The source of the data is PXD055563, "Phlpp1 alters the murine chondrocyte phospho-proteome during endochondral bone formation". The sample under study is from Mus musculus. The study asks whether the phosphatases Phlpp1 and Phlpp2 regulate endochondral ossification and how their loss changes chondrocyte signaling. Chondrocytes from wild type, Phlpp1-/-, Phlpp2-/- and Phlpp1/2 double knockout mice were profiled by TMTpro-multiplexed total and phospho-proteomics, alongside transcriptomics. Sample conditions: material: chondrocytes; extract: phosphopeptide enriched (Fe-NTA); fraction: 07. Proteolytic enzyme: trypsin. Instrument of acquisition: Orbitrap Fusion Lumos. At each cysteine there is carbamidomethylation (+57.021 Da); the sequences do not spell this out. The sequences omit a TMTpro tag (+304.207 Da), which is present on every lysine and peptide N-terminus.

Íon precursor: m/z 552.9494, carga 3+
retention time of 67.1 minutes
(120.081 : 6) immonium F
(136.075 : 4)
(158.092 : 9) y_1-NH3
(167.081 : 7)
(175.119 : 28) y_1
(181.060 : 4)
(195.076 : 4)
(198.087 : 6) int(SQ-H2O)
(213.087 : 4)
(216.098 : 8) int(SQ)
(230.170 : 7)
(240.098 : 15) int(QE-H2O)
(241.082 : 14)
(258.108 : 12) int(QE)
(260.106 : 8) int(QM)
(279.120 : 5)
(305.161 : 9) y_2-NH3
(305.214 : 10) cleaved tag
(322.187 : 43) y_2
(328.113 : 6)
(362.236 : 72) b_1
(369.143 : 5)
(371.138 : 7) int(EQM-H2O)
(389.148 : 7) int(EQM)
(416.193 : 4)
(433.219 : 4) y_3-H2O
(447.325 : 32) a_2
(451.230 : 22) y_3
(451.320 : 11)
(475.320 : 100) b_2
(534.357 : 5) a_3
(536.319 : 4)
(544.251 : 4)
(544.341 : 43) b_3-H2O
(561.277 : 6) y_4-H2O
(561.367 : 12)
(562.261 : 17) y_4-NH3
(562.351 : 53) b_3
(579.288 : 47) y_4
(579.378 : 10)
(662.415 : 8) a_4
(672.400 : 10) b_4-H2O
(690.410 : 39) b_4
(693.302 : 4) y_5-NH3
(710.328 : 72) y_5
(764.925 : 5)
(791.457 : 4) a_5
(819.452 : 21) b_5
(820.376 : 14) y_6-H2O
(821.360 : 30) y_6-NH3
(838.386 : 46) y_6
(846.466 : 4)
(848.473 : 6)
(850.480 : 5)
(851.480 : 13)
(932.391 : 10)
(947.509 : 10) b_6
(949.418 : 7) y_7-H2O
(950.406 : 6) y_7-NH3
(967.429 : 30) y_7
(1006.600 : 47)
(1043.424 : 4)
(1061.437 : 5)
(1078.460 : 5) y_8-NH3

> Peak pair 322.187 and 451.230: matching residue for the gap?
A residue mass of 129.043, that of glutamate (E), matches the observed gap of 129.043.

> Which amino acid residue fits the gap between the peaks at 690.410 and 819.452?
The separation is 129.042, consistent with glutamate (E) at residue mass 129.043.

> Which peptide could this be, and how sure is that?
GISQEQMQEFR
Certainty: secure, 99%